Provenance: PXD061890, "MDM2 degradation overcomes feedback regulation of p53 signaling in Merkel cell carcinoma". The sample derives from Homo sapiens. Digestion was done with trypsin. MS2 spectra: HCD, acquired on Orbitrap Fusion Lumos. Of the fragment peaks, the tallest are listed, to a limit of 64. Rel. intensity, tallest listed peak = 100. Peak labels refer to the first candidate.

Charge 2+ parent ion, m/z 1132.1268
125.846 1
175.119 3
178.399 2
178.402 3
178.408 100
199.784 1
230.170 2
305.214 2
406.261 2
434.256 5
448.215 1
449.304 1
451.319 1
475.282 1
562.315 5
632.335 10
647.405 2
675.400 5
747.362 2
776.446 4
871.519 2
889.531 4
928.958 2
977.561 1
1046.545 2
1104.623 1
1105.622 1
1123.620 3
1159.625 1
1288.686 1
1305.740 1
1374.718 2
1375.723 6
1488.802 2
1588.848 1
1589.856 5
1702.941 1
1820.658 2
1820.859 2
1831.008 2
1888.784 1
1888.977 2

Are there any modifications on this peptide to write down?
Reportable modification: yes; a TMTpro tag on the N-terminus.

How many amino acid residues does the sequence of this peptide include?
Peptide length = 18 residues.

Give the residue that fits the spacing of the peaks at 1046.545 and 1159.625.
The distance between the peaks is 113.080, which fits the residue mass of leucine or isoleucine (L/I), 113.084.

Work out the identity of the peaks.
175.12 [y1], 448.22 [y4], 632.34 [y6], 747.36 [y7], 1046.55 [y10], 1159.63 [y11], 1374.72 [y13], 1588.85 [y15], 434.26 [b1], 562.32 [b2], 675.40 [b3], 776.45 [b4], 889.53 [b5], 1104.62 [b7], 871.52 [b5-H2O], 406.26 [a1], 647.41 [a3], 1123.62 [precursor-NH3(2+)], 305.21 [cleaved tag], 1105.62 [b7 iso1]

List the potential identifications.
(tmtpro)-EQITISQLSLVDLAGSER [almost certain]

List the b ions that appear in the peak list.
b1, b2, b3, b4, b5 and b7.

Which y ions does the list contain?
y1, y4, y6, y7, y10, y11, y13 and y15.

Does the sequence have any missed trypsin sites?
None were missed.

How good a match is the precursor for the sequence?
Theoretical m/z = 1132.1269, thus error = -0.1 ppm.